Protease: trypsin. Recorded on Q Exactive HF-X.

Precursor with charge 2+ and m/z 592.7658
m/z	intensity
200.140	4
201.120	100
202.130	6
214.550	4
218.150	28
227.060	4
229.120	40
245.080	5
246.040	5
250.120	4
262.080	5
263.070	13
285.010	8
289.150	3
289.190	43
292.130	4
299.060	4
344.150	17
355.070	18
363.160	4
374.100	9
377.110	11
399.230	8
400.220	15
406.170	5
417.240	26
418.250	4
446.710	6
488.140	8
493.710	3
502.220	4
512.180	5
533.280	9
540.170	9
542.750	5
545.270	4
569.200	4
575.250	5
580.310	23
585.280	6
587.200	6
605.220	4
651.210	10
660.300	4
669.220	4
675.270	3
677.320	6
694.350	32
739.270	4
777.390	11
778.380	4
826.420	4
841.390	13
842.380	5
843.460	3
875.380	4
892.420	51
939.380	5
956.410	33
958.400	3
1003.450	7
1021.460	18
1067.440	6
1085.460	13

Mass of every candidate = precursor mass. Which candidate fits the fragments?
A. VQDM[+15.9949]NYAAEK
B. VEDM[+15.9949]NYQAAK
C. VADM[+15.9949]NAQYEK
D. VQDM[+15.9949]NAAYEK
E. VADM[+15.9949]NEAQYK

B, peptide VEDM[+15.9949]NYQAAK. Matched b and y ion counts: 2 for A, 11 for B, 1 for C, 3 for D and 1 for E.

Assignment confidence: 99%
Ions assigned:
y2: 218.150
y3: 289.190
y4: 417.240
y5: 580.310
y6: 694.350
y7: 841.390
y8: 956.410
y9: 1085.460
b2: 229.120
b3: 344.150
b5: 605.220
y2-H2O: 200.140
y4-NH3: 400.220
y6-NH3: 677.320
y7-CH4SO: 777.390
y8-CH4SO: 892.420
y8-NH3: 939.380
y9-CH4SO: 1021.460
y9-H2O: 1067.440
a2: 201.120
internal DM[+15.9949]: 263.070
internal YQ: 292.130
internal DM[+15.9949]N: 377.110
internal NYQ: 406.170